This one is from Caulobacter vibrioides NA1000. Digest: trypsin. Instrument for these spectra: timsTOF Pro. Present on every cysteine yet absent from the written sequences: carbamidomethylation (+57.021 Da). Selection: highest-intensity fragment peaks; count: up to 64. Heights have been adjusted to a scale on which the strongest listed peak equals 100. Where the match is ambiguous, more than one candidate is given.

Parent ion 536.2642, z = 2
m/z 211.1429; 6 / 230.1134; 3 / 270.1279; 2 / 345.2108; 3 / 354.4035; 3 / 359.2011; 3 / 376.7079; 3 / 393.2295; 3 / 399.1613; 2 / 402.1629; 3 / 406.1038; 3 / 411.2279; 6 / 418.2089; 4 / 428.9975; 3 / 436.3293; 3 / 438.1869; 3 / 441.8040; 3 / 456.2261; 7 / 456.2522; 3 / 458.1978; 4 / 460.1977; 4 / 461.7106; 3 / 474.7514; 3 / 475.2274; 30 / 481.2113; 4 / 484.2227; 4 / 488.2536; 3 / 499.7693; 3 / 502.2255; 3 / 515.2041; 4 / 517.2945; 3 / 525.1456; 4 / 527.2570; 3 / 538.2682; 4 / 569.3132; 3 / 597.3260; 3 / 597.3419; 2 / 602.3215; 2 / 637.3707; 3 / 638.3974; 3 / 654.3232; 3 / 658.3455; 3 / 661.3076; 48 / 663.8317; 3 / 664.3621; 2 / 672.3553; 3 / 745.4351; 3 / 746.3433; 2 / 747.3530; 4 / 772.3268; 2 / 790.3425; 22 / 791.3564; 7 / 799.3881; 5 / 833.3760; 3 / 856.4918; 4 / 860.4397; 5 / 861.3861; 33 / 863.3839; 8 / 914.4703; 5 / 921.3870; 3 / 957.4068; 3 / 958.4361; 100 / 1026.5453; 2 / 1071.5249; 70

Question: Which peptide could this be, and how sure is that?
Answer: {"LPAEWGGGER": "99%"}

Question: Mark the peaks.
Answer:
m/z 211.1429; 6 b2+ / 230.1134; 3 unknown / 270.1279; 2 unknown / 345.2108; 3 unknown / 354.4035; 3 unknown / 359.2011; 3 unknown / 376.7079; 3 unknown / 393.2295; 3 unknown / 399.1613; 2 unknown / 402.1629; 3 unknown / 406.1038; 3 unknown / 411.2279; 6 b4+ / 418.2089; 4 y4+ / 428.9975; 3 unknown / 436.3293; 3 unknown / 438.1869; 3 unknown / 441.8040; 3 unknown / 456.2261; 7 unknown / 456.2522; 3 unknown / 458.1978; 4 y5-NH3+ / 460.1977; 4 unknown / 461.7106; 3 unknown / 474.7514; 3 unknown / 475.2274; 30 y5+ / 481.2113; 4 unknown / 484.2227; 4 int. PAEW / 488.2536; 3 unknown / 499.7693; 3 unknown / 502.2255; 3 unknown / 515.2041; 4 unknown / 517.2945; 3 unknown / 525.1456; 4 unknown / 527.2570; 3 parent-H2O++ / 538.2682; 4 unknown / 569.3132; 3 unknown / 597.3260; 3 unknown / 597.3419; 2 unknown / 602.3215; 2 unknown / 637.3707; 3 unknown / 638.3974; 3 unknown / 654.3232; 3 b6+ / 658.3455; 3 unknown / 661.3076; 48 y6+ / 663.8317; 3 unknown / 664.3621; 2 unknown / 672.3553; 3 unknown / 745.4351; 3 unknown / 746.3433; 2 unknown / 747.3530; 4 unknown / 772.3268; 2 y7-H2O+ / 790.3425; 22 y7+ / 791.3564; 7 unknown / 799.3881; 5 unknown / 833.3760; 3 unknown / 856.4918; 4 unknown / 860.4397; 5 unknown / 861.3861; 33 y8+ / 863.3839; 8 unknown / 914.4703; 5 unknown / 921.3870; 3 unknown / 957.4068; 3 unknown / 958.4361; 100 y9+ / 1026.5453; 2 unknown / 1071.5249; 70 parent+

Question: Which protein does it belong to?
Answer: PDZ domain trypsin-like serine protease (CCNA_03396, A0A0H3CET4), residues 67 to 76.

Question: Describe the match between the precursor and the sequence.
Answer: The error is -0.6 ppm, given a calculated m/z of 536.2645.